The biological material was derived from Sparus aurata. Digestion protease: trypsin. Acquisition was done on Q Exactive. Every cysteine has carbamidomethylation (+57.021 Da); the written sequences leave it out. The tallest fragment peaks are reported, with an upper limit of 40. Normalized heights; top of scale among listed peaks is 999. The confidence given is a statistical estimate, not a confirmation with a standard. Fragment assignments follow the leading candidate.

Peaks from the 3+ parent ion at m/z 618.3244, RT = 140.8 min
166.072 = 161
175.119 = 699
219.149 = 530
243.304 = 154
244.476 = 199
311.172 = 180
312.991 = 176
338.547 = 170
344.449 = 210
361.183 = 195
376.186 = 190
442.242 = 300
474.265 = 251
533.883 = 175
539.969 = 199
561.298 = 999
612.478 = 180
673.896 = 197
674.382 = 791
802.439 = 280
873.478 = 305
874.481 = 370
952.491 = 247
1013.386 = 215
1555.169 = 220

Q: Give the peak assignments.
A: {"y5": 561.30, "y6": 674.38, "y1": 175.12, "a2": 219.15, "y8": 873.48, "y7": 802.44, "y4": 474.27, "y3": 361.18, "b3": 376.19, "internal-GPGV": 311.17}

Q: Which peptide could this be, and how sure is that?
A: FVEFFGPGVAQLSIADR
Probability correct: 99%

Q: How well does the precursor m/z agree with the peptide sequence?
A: m/z calculated: 618.3246. Resulting error: -0.3 ppm.

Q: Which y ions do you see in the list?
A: y1, y3, y4, y5, y6, y7 and y8.

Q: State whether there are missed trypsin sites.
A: Zero missed sites.